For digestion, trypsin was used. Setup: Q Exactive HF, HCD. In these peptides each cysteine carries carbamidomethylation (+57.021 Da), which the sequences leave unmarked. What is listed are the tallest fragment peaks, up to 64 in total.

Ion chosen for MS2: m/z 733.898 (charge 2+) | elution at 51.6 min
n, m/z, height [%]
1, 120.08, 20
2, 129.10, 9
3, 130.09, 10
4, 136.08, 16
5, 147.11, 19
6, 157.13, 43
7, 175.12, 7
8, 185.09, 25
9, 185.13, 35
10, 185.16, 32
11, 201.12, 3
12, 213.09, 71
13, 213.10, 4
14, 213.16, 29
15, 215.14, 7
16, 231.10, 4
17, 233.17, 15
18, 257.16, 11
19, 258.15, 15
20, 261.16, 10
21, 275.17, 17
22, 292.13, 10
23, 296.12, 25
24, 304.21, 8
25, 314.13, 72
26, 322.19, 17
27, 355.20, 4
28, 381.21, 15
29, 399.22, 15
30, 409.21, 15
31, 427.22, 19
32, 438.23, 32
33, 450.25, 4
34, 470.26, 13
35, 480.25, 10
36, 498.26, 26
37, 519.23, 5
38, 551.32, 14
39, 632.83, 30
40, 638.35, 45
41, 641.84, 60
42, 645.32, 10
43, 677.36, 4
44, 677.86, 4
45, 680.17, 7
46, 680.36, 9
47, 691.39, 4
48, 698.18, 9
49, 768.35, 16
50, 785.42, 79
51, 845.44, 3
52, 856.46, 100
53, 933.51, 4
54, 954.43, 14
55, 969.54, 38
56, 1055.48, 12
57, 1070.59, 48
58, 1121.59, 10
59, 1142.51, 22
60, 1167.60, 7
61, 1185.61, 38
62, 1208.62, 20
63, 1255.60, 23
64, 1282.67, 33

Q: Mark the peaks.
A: y1 (147.11), y2 (275.17), y3 (438.23), y4 (551.32), y5 (638.35), y6 (785.42), y7 (856.46), y8 (969.54), y9 (1070.59), y10 (1185.61), y11 (1282.67), y11++ (641.84), y12++ (677.36), b2 (185.13), b5 (498.26), y1-H2O (129.10), y1-NH3 (130.09), y2-H2O (257.16), y2-NH3 (258.15), y10-H2O (1167.60), y11-H2O++ (632.83), b5-H2O (480.25), a2 (157.13), a5 (470.26), internal PD-CO (185.09), internal SL (201.12), internal PD (213.09), internal TL (215.14), internal YQ (292.13), internal PDT-H2O (296.12), internal PDT (314.13), internal PDTL (427.22), internal PDTLAF (645.32), imm(F) (120.08), imm(Y) (136.08), y12++ isotope (677.86)

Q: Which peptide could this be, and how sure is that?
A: IAPDTLAFSLYQK
Chance of being right: 0.99
Alternative assignments: none close
Probable second peptide in the scan: LVLSTWTETDFR (2+), giving y1 (175.12), b2 (213.16), y2 (322.19), y6 (768.35), y7 (954.43), y8 (1055.48), y9 (1142.51), y10 (1255.60)